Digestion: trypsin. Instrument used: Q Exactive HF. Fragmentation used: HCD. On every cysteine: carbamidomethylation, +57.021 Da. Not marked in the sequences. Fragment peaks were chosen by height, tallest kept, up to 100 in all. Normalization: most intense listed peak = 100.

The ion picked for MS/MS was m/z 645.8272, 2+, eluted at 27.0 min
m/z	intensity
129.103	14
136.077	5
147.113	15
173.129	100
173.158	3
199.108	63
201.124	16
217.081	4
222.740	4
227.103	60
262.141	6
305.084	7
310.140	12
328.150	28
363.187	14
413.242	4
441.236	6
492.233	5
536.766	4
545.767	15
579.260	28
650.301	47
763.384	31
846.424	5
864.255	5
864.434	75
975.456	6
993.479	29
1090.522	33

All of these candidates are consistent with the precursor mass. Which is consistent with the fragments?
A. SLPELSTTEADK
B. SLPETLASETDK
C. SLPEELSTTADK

Option B: SLPETLASETDK. Tally of matched b and y ions: 7 for A, 12 for B and 7 for C.

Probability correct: 0.99
Peak assignments:
129.103  y(1)-H2O
147.113  y(1)
173.129  a(2)
199.108  int. PE-CO
201.124  b(2)
217.081  int. SE
227.103  int. PE
262.141  y(2)
310.140  int. PET-H2O
328.150  int. PET
363.187  y(3)
441.236  int. LPET
492.233  y(4)
536.766  y(10)-H2O++
545.767  y(10)++
579.260  y(5)
650.301  y(6)
763.384  y(7)
846.424  y(8)-H2O
864.434  y(8)
975.456  y(9)-H2O
993.479  y(9)
1090.522  y(10)